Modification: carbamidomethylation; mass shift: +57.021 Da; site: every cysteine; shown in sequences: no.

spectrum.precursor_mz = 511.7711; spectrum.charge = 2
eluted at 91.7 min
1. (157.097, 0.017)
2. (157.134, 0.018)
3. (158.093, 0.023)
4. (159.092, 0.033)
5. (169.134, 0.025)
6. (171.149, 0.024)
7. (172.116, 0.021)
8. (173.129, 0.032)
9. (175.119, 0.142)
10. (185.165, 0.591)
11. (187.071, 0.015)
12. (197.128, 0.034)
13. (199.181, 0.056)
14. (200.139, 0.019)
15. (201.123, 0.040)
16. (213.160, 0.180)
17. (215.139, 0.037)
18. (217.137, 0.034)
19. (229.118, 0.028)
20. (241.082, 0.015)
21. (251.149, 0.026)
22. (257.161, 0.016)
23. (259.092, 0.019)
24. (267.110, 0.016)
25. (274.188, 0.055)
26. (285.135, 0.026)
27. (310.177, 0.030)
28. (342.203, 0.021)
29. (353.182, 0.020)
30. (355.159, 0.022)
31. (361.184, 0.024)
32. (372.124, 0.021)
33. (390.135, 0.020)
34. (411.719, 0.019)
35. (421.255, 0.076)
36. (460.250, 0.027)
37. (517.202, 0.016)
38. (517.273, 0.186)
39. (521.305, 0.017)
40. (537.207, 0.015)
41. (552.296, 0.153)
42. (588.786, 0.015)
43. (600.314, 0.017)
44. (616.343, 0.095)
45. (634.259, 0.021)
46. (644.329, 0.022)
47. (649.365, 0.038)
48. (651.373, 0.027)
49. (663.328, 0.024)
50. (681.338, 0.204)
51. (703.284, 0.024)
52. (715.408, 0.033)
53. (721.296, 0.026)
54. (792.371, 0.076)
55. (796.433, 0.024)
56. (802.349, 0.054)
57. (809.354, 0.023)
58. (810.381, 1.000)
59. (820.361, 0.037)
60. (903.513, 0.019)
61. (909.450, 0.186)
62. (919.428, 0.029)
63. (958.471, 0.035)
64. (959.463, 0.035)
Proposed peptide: LVEEMFVR
Conf.: 99%
Modifications: none; Chemical formula: C46H75N11O13S; Calculated monoisotopic mass: 1021.5267 Da; Mass error: +1.0 ppm; Backbone bonds with an ion: 7 of 7; From protein: NADH oxidase (nox, O67007); Residues: 442-449; Residues whose order the peaks leave open: none
Annotated peaks: 810.381 -> y6; 185.165 -> a2; 681.338 -> y5; 909.450 -> y7; 213.160 -> b2; 552.296 -> y4; 175.119 -> y1; 421.255 -> y3; 792.371 -> y6-H2O; 274.188 -> y2; 201.123 -> internal VE-CO; 229.118 -> internal VE; 663.328 -> y5-H2O; 158.093 -> y1-NH3; 342.203 -> b3; 372.124 -> internal EEM-H2O; 390.135 -> internal EEM; 259.092 -> internal EE; 257.161 -> y2-NH3; 241.082 -> internal EE-H2O
Another precursor seems to contribute: FHEGYSVVVGVGER, charge 3, m/z 512.26; its peaks: 285.135 -> b2; 361.184 -> y3; 460.250 -> y4; 517.273 -> y5; 616.343 -> y6; 634.259 -> b5; 715.408 -> y7; 721.296 -> b6; 820.361 -> b7; 919.428 -> b8

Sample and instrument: Organism of origin: Aquifex aeolicus. Recorded for this sample: strain: VF5; material: cells; medium: SME mineral medium with thiosulfate under H2/CO2; time: late exponential phase; extract: total protein extract (5% SDS), S-Trap digestion. Protein digestion was performed with trypsin. Tandem mass spectra were obtained on Q Exactive by means of HCD fragmentation.